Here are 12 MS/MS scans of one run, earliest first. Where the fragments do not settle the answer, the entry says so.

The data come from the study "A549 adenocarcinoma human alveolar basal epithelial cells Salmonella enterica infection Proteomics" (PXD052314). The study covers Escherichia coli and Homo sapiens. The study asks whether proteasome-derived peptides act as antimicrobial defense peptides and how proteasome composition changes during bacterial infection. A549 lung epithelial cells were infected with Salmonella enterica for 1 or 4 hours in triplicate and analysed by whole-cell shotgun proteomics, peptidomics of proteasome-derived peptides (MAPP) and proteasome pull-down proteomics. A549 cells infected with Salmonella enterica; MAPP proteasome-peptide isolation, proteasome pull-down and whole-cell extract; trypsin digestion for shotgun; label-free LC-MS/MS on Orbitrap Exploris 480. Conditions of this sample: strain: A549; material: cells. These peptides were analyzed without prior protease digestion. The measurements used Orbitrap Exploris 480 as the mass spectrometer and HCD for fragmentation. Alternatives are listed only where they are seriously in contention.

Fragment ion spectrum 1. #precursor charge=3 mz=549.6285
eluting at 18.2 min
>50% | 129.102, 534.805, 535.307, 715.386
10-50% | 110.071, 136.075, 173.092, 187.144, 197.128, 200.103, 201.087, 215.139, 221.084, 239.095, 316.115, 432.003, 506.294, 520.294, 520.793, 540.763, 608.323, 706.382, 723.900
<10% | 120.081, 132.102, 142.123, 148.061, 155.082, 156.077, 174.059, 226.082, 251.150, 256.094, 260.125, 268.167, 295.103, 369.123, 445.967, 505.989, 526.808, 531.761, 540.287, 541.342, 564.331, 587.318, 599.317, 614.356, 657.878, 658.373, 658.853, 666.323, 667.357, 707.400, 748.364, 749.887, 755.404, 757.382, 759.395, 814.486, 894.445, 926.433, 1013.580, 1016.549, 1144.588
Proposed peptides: no peptide assigned

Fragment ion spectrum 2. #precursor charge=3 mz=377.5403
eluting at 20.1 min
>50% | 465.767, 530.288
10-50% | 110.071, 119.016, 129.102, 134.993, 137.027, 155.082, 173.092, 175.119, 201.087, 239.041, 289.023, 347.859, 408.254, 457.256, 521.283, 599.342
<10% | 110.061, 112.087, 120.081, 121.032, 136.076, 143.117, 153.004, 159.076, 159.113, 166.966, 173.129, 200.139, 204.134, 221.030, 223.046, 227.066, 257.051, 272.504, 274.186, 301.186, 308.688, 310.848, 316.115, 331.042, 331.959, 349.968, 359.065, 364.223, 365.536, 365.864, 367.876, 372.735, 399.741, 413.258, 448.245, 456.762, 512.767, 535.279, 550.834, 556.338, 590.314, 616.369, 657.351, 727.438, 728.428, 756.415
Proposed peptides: {"AEDAKWRVR": "98%"}
Molecular formula: C49H79N17O14
Intensity explained: 60%
Peak labels:
465.767,y7^2
530.288,y8^2
408.254,y6^2
173.092,a2
521.283,y8-H2O^2
201.087,b2
175.119,y1
599.342,y4-NH3
457.256,y7-NH3^2
372.735,y5^2
399.741,y6-NH3^2
308.688,y4^2
616.369,y4
310.848,y7^3
364.223,y5-NH3^2
456.762,y7-H2O^2
200.139,int(AK)
274.186,y2
316.115,b3
727.438,y5-NH3
413.258,y3-NH3
112.087,immonium R-NH3
272.504,y6^3

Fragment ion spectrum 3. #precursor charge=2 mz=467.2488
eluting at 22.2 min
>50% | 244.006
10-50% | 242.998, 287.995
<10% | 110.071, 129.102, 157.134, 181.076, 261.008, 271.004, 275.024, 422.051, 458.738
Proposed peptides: none found

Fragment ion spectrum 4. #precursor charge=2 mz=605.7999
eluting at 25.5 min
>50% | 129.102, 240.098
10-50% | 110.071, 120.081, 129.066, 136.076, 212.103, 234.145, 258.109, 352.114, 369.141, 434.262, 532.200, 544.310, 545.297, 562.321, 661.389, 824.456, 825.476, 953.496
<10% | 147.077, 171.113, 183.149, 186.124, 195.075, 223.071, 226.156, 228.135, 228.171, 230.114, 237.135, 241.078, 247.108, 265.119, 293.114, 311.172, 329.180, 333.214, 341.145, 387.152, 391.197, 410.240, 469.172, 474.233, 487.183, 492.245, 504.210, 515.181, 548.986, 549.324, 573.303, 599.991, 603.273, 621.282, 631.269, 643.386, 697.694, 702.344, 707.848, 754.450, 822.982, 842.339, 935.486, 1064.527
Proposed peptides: {"EQEYVQTVKS": "99%"}
Molecular formula: C52H83N13O20
Intensity explained: 53%
From protein: Annexin A1 (ANXA1, P04083)
Organism: Homo sapiens
Peak labels:
240.098,b2-H2O
369.141,b3-H2O
234.145,y2
953.496,y8
661.389,y6
562.321,y5
824.456,y7
136.076,immonium Y
434.262,y4
545.297,y5-NH3
258.109,b2
532.200,b4-H2O
544.310,y5-H2O
311.172,int(VQT-H2O)
228.171,int(VK)
329.180,int(VQT)
230.114,a2
333.214,y3
935.486,y8-H2O
631.269,b5-H2O
228.135,int(VQ)
492.245,int(YVQT)
387.152,b3
293.114,int(EY)
265.119,int(EY-CO)
391.197,int(YVQ)
1064.527,y9-NH3

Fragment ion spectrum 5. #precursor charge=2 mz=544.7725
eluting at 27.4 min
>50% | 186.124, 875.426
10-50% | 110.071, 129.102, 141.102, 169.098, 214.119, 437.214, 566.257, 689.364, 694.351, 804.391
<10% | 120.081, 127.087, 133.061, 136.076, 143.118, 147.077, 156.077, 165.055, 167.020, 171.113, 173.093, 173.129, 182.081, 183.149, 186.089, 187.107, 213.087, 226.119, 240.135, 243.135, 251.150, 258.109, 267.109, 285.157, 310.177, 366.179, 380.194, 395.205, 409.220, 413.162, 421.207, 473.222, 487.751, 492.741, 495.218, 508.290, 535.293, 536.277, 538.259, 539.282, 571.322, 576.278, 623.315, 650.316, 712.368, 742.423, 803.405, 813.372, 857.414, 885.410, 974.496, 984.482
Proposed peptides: none found

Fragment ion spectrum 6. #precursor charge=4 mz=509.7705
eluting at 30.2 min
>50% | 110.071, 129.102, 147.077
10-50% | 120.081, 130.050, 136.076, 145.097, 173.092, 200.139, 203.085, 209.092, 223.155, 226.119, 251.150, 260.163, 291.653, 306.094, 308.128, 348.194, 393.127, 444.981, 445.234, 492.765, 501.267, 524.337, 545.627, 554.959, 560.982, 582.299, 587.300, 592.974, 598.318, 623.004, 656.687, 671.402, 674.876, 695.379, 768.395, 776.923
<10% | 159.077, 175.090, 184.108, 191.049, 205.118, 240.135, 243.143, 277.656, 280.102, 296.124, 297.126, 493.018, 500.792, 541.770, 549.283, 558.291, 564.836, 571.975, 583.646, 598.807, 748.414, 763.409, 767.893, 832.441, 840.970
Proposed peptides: {"NKTTHLIAKEEM(ox)IHNLQ": "95%"}
Molecular formula: C87H146N26O28S
Intensity explained: 32%
From protein: 26S proteasome non-ATPase regulatory subunit 12 (PSMD12, O00232)
Organism: Homo sapiens
Peak labels:
147.077,y1
110.071,immonium H
130.050,y1-NH3
592.974,b15^3
582.299,b5
554.959,b14^3
695.379,b6
348.194,b6^2
260.163,y2
226.119,b2-NH3
445.234,b4
291.653,b5^2
243.143,b2
763.409,b13^2

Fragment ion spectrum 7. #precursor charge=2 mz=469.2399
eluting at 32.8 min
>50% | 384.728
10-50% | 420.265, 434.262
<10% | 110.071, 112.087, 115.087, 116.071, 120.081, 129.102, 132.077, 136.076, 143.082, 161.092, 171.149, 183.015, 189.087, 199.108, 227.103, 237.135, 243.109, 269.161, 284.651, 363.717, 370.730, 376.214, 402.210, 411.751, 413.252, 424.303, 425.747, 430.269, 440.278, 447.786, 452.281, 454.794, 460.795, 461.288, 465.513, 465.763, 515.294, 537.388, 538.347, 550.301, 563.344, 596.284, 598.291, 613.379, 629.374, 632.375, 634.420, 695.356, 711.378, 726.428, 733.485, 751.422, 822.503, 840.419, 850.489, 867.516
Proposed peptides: {"PEINTNHL": "60%"}
Peak labels:
110.071,immonium H
227.103,b2
199.108,a2
711.378,y6
840.419,y7
598.291,y5
269.161,y2

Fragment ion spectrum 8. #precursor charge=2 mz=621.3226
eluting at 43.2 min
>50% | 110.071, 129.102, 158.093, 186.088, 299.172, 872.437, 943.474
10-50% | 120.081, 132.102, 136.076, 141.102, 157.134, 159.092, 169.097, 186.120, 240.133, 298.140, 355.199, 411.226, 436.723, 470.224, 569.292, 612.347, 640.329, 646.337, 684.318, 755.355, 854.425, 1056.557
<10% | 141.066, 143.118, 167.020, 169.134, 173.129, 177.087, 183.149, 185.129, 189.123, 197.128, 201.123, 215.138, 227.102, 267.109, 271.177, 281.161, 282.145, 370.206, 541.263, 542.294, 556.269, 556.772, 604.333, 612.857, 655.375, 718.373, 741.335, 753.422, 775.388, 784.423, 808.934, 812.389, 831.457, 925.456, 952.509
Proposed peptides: {"NAIAPEKDVDGL": "99%"}
Molecular formula: C53H88N14O20
Intensity explained: 56%
From protein: C-1-tetrahydrofolate synthase, cytoplasmic (MTHFD1, P11586)
Organism: Homo sapiens
Peak labels:
872.437,y8
186.088,b2
299.172,b3
943.474,y9
158.093,a2
298.140,int(APE)
684.318,int(PEKDVD)
169.097,int(AP)
436.723,y8^2
569.292,int(PEKDV)
141.102,int(AP-CO)
646.337,y6
132.102,y1
1056.557,y10
355.199,int(PEK)
854.425,y8-H2O
411.226,int(IAPE)
470.224,int(PEKD)
157.134,int(AI-CO)
282.145,b3-NH3
185.129,int(AI)
925.456,y9-H2O
189.123,y2
227.102,int(PE)
370.206,b4
775.388,y7
271.177,a3
281.161,b3-H2O

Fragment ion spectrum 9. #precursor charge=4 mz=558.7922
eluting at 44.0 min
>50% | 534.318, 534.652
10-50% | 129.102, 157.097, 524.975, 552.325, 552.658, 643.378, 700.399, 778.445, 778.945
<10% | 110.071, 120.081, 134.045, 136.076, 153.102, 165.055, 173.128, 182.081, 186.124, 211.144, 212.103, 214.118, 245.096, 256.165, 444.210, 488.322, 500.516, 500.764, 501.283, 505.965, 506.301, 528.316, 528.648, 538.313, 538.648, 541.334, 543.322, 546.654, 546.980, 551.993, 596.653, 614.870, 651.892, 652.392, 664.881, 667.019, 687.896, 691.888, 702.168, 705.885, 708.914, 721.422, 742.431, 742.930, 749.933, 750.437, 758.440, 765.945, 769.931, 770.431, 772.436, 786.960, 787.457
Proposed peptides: none found

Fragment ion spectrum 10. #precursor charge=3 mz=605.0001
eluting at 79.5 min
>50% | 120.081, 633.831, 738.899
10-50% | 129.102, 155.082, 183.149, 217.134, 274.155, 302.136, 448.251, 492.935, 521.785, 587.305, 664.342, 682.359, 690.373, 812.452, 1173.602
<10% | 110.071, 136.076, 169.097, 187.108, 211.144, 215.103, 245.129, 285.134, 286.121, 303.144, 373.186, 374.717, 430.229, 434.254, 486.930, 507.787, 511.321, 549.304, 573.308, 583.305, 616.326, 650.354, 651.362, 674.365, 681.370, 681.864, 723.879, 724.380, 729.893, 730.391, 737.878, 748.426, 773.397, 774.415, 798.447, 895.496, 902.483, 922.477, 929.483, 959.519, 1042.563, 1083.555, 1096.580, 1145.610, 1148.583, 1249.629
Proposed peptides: {"VDLYLIHFPVSVKPGE": "90%"}
Molecular formula: C87H133N19O23
Intensity explained: 17%
Peak labels:
120.081,immonium F
302.136,y3
812.452,y8
215.103,b2
136.076,immonium Y
110.071,immonium H
187.108,a2
959.519,y9
1096.580,y10
616.326,y6
430.229,y4

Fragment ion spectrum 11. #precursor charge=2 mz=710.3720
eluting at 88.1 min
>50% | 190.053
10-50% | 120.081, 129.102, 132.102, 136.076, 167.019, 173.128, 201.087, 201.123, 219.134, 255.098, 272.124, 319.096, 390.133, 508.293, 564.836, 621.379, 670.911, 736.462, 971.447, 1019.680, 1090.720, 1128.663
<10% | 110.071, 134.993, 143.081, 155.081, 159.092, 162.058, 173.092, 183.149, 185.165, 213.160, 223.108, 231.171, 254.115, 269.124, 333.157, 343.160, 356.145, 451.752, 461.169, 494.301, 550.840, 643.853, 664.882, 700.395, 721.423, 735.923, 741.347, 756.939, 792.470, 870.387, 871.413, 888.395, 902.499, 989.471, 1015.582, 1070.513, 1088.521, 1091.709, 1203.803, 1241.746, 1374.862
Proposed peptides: {"SLGPEEQFTVLSL": "99%"}
Molecular formula: C64H102N14O22
Intensity explained: 22%
From protein: Major vault protein (MVP, Q14764)
Organism: Homo sapiens
Peak labels:
219.134,y2
201.123,b2
173.128,a2
120.081,immonium F
132.102,y1
971.447,b9-H2O
1070.513,b10-H2O
1088.521,b10
870.387,b8-H2O
888.395,b8
989.471,b9
741.347,b7
356.145,int(PEE)

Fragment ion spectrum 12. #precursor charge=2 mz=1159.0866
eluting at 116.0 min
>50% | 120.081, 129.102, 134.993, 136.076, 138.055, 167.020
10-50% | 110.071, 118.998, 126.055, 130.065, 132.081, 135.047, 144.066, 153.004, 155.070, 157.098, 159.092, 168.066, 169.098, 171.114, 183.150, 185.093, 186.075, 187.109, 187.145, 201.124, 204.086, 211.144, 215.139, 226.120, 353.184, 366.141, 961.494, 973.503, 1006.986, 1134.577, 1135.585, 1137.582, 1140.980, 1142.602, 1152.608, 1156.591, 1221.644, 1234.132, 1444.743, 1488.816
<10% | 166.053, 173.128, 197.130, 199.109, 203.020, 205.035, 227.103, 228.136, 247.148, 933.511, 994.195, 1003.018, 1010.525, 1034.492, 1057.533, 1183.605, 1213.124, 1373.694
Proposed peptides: no confident match